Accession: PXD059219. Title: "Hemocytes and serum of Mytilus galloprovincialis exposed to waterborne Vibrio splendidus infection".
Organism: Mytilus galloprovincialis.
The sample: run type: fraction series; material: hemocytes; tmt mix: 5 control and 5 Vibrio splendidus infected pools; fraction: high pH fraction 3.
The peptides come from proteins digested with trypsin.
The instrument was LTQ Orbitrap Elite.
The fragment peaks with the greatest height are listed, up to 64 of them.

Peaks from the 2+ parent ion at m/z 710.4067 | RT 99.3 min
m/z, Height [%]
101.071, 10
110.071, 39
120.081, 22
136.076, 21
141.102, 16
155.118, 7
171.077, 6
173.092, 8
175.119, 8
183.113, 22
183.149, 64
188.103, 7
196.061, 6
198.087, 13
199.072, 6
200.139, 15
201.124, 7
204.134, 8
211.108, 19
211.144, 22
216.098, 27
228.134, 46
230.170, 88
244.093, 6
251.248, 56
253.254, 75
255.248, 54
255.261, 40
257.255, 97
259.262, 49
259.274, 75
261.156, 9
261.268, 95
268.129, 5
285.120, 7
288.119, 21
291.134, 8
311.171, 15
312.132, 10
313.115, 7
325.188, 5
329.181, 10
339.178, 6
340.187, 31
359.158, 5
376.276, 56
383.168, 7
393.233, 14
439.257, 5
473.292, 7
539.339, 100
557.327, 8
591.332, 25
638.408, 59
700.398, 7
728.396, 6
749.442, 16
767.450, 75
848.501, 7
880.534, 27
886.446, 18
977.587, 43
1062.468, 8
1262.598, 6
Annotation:
376.276 → y1
539.339 → y2
638.408 → y3
767.450 → y4
880.534 → y5
977.587 → y6
228.134 → b2
329.181 → b3
749.442 → y4-H2O
211.108 → b2-NH3
311.171 → b3-H2O
200.139 → a2
325.188 → int(NPI)
340.187 → int(PIE)
439.257 → int(PIEV)
136.076 → Y immonium
230.170 → whole tag
Candidate: INTNPIEVYK[TMT6plex]
Confidence: 99%
PTMs: a TMT 6/10/11-plex tag on K10
Precursor error: +1.1 ppm
Matched intensity: 38%
Bond coverage: 8 of 9
From protein: Ras GTPase-activating-like protein IQGAP1 (MGAL_10B071058, A0A8B6EJ05)
Organism: Mytilus galloprovincialis
Residues whose order the peaks leave open: I1-N2